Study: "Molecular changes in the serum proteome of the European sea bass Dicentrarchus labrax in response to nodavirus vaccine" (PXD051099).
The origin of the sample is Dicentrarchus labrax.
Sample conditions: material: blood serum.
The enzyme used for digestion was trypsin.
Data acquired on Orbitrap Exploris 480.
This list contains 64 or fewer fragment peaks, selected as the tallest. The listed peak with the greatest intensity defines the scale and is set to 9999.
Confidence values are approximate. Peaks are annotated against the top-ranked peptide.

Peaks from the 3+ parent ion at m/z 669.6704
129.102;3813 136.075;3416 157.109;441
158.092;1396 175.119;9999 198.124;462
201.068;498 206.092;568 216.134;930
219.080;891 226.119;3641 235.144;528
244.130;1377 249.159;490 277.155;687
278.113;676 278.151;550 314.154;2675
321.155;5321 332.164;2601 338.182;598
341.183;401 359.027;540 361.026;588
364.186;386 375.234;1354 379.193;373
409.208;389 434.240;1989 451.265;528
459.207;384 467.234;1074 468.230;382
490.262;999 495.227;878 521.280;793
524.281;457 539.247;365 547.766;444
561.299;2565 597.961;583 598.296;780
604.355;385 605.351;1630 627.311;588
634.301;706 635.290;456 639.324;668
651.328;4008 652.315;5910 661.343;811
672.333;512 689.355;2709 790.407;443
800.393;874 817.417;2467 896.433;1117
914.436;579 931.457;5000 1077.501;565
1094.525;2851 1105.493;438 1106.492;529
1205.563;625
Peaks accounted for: y1 +R = 175.119; y4 +FTT = 524.281; y5 +H = 661.343; y9 = 1106.492; y10 +V = 1205.563; y13++ +KFV = 790.407; y15++ +PD = 896.433; y15+++ = 597.961; b2 +SK = 216.134; b8++ = 451.265; y1-H2O = 157.109; y1-NH3 = 158.092; b2-H2O = 198.124; y15+++ M+1 = 598.296
Hits:
#1 SKPDKFVVNSEN(+0.98)HFTTR (confidence 0.30)
#2 SKPDKFVVN(+0.98)SENHFTTR (confidence 0.25)
Localization is not certain.
Neutral mass: 2005.989 Da